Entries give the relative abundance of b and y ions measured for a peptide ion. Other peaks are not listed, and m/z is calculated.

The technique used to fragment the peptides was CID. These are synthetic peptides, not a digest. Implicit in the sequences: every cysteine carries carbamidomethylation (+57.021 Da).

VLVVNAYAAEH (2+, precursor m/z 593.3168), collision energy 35
213.160 320 b2
285.119 50 y2
312.228 400 b3
356.156 200 y3
388.172 10 y7++
411.297 200 b4
427.194 250 y4
437.706 10 y8++
487.241 300 y9++
525.340 110 b5
543.783 170 y10++
661.294 300 y6
759.440 150 b7
775.337 979 y7
830.477 80 b8
874.405 939 y8
901.514 40 b9
973.474 999 y9
1030.557 40 b10
1086.558 20 y10

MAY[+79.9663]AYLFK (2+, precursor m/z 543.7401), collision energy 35
203.085 130 b2
294.181 150 y2
407.265 120 y3
446.115 180 b3
478.220 210 y7++
517.152 100 b4
570.329 120 y4
641.366 180 y5
680.215 90 b5
793.299 140 b6
884.395 999 y6
940.367 90 b7
955.432 689 y7

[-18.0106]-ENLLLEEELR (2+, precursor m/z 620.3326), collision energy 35
175.119 10 y1
288.203 70 y2
338.169 10 y5++
339.166 170 b3
417.246 130 y3
451.253 40 y7++
452.250 529 b4
507.795 80 y8++
546.288 500 y4
564.817 40 y9++
565.334 759 b5
675.331 999 y5
694.377 310 b6
788.415 639 y6
823.420 80 b7
901.499 90 y7
952.462 100 b8
1065.546 160 b9

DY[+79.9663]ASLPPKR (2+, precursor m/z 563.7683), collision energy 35
175.119 10 y1
359.064 70 b2
384.740 20 y7++
400.267 50 y3
430.101 80 b3
497.319 999 y4
506.255 110 y8++
517.133 70 b4
610.404 50 y5
630.217 140 b5
697.436 60 y6
768.473 70 y7

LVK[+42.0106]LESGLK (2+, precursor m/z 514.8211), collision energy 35
147.113 20 y1
213.160 130 b2
260.197 70 y2
317.218 40 y3
323.692 10 y6++
383.265 260 b3
385.226 30 b7++
404.250 110 y4
408.745 490 y7++
441.768 20 b8++
458.279 200 y8++
496.349 310 b4
533.293 150 y5
625.392 40 b5
646.377 380 y6
712.424 20 b6
769.445 60 b7
816.483 999 y7
882.529 130 b8
915.551 40 y8

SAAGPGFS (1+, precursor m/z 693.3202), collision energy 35
253.118 20 y2
407.193 549 y4
441.209 60 b6
464.214 490 y5
535.251 629 y6
588.278 999 b7

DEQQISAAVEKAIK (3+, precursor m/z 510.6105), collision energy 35
147.113 70 y1
230.168 20 y4++
245.077 30 b2
260.197 310 y2
294.689 20 y5++
344.224 100 y6++
373.135 210 b3
415.261 30 y8++
458.777 20 y9++
501.194 470 b4
579.348 180 y11++
588.372 30 y5
600.299 120 b11++
614.278 20 b5
635.817 400 b12++
643.377 190 y12++
687.440 619 y6
692.359 999 b13++
701.310 20 b6
707.899 70 y13++
843.384 30 b8
1029.630 10 y10

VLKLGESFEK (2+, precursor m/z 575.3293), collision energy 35
213.160 40 b2
276.155 10 y2
341.255 60 b3
423.224 10 y3
437.755 20 b8++
454.339 280 b4
469.253 999 y8++
510.256 140 y4
511.360 50 b5
525.795 240 y9++
639.298 50 y5
640.403 90 b6
696.320 629 y6
809.404 729 y7
874.503 20 b8
937.499 310 y8
1003.546 70 b9
1050.583 10 y9

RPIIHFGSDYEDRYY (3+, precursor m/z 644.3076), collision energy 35
251.126 20 y3++
254.161 20 b2
309.198 250 b5++
345.145 30 y2
367.245 60 b3
373.161 10 y5++
382.732 140 b6++
411.243 180 b7++
454.693 90 y6++
480.329 250 b4
501.246 150 y3
512.206 699 y7++
555.722 60 y8++
584.233 270 y9++
593.804 120 b10++
616.273 350 y4
617.388 999 b5
657.767 70 y10++
658.325 140 b11++
715.839 80 b12++
726.297 120 y11++
745.315 250 y5
764.457 50 b6
782.839 20 y12++
793.889 70 b13++
821.478 30 b7
839.381 30 y13++
875.421 100 b14++
887.907 120 y14++
908.378 320 y6
1023.405 140 y7
1110.438 120 y8
1167.459 240 y9
1314.527 70 y10
1315.643 60 b11

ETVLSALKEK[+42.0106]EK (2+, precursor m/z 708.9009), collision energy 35
231.098 10 b2
276.155 20 y2
330.166 80 b3
443.250 250 b4
444.263 60 y7++
446.261 160 y3
487.779 100 y8++
530.282 20 b5
544.322 270 y9++
571.327 70 b10++
575.304 310 y4
593.856 300 y10++
601.319 60 b6
635.848 20 b11++
644.380 150 y11++
703.398 130 y5
714.403 30 b7
816.483 370 y6
842.498 20 b8
887.520 380 y7
971.541 70 b9
974.552 999 y8
1087.636 300 y9
1141.646 60 b10
1186.704 50 y10
1270.689 140 b11
1287.752 40 y11

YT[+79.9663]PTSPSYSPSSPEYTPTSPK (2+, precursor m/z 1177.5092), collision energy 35
345.085 10 b2
529.298 290 y5
543.185 10 b4
553.772 10 y10++
630.346 180 y6
689.330 10 y13++
727.270 10 b6
793.409 70 y7
814.302 30 b7
862.904 210 y16++
906.420 110 y17++
922.452 30 y8
956.944 20 y18++
977.365 20 b8
1005.471 589 y19++
1019.504 410 y9
1064.397 70 b9
1095.978 20 y20++
1106.536 150 y10
1161.450 100 b10
1193.568 70 y11
1248.482 20 b11
1290.621 999 y12
1335.514 10 b12
1377.653 749 y13
1540.717 120 y14
1561.609 20 b14
1627.749 60 y15
1724.801 769 y16
1811.833 100 y17
1825.720 30 b16

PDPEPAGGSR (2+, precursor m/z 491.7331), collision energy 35
213.087 210 b2
272.646 40 y6++
310.140 10 b3
376.194 30 y4
385.693 999 y8++
439.182 120 b4
443.207 120 y9++
447.231 30 y5
544.284 410 y6
607.272 10 b6
664.294 10 b7
673.326 30 y7
770.379 749 y8
885.406 20 y9

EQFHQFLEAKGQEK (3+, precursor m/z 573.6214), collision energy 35
330.687 714 y6++
461.235 428 y4
525.285 285 y9++
589.330 285 y5
657.844 571 y11++
660.367 143 y6
731.378 999 y12++
786.876 143 b13++
789.410 143 y7

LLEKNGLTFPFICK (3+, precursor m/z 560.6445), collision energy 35
227.175 130 b2
299.682 10 b5++
307.143 40 y2
332.678 579 y5++
356.218 80 b3
384.734 310 b7++
406.212 240 y6++
420.228 50 y3
435.258 100 b8++
456.736 40 y7++
484.313 10 b4
508.792 440 b9++
513.278 20 y8++
541.789 100 y9++
567.296 80 y4
598.356 50 b5
598.810 20 y10++
630.853 40 b11++
655.377 50 b6
662.858 60 y11++
664.349 999 y5
687.395 20 b12++
727.379 440 y12++
767.410 60 b13++
768.461 110 b7
783.921 40 y13++
811.417 140 y6
869.509 100 b8
912.465 70 y7
1016.578 130 b9